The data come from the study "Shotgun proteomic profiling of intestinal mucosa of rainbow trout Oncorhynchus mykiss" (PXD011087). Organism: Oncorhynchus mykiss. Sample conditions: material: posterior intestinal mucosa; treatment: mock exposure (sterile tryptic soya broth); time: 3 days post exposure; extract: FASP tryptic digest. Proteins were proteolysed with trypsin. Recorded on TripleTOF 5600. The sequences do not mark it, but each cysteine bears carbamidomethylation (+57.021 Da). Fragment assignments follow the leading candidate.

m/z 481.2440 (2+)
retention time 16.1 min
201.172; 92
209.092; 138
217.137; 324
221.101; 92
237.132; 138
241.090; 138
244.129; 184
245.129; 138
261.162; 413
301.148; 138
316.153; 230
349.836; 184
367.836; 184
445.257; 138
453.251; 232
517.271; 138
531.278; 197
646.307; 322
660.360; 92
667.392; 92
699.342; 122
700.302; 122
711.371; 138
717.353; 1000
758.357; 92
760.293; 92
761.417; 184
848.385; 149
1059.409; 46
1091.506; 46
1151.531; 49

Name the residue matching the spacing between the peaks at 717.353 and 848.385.
The distance between the peaks is 131.032, which fits the residue mass of methionine (M), 131.040.

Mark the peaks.
* 517.27 = y5
* 646.31 = y6 +E
* 717.35 = y7 +A
* 848.39 = y8 +M
* 245.13 = b2 +LM
* 758.36 = b7
* 301.15 = y3-NH3
* 699.34 = y7-H2O
* 217.14 = a2

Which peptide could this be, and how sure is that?
LMAEAQNGK
Confidence: high, 99%

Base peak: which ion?
The peak at m/z 717.353 is y7: the last 7 residues (AEAQNGK), charge 1+.